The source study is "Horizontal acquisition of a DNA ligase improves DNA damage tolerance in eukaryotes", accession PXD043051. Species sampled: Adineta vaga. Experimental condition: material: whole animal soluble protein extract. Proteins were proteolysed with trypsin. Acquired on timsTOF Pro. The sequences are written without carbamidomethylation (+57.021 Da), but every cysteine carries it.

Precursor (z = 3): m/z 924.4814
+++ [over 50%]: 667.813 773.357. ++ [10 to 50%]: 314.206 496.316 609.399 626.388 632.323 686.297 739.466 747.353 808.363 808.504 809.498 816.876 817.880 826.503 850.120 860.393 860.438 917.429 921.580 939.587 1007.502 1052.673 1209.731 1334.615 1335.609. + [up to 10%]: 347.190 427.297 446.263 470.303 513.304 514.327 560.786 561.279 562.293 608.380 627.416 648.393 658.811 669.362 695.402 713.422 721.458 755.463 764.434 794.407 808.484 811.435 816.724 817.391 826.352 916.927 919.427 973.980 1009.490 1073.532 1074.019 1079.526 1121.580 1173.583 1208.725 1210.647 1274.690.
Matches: no reliable match